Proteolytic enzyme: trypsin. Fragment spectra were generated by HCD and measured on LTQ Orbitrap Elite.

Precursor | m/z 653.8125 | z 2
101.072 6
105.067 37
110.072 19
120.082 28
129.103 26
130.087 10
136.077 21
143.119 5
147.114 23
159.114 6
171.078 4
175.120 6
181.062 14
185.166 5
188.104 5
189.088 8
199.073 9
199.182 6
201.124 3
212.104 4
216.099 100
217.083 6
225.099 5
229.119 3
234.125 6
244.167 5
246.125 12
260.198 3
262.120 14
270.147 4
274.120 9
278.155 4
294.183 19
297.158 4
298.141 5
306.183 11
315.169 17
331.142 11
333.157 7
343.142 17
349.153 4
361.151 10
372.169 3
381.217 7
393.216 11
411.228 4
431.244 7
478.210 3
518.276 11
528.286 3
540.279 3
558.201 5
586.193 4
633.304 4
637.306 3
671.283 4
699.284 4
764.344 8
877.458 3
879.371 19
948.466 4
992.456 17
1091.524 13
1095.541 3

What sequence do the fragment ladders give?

For precursor m/z 653.8125 and charge 2+: neutral mass 1305.610 Da.

y series | from C-terminus | start H2O + H+ (19.018):
y1 147.114: +128.096 = K
y2 294.183: +147.069 = F
y3 431.244: +137.061 = H
y4 518.276: +87.032 = S
y5 633.304: +115.028 = D
y6 764.344: +131.040 = M
y7 879.371: +115.027 = D
y8 992.456: +113.085 = L/I
y9 1091.524: +99.068 = V
Final y -> MH+: 215.09 = a gap that could be N + T, or Q + S

Take a proton (1.007) as the start and read the b series from the N-terminus:
b2 216.099: +215.092 = a gap that could be N + T, or Q + S
b3 315.169: +99.070 = V

So far the sequence reads {215.092}VLDMDSHFK, with masses in place of the unread parts. L is written for L/I.

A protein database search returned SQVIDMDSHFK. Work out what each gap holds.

215.092 Da is SQ, whose residues add up to 215.091.
Its calculated mass is 1305.602 Da, and the precursor gives 1305.610.

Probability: 0.99
Assigned peaks:
216.099: b2
120.082: Imm-F
129.103: y1-H2O
147.114: y1
294.183: y2
110.072: Imm-H
879.371: y7
992.456: y8
315.169: b3
1091.524: y9
518.276: y4
130.087: y1-NH3
199.073: b2-NH3
764.344: y6
431.244: y3
101.072: Imm-Q
225.099: SH internal
188.104: a2
298.141: b3-NH3
633.304: y5
297.158: b3-H2O
411.228: b4-NH3
372.169: SHF internal
229.119: ID internal
201.124: ID-CO internal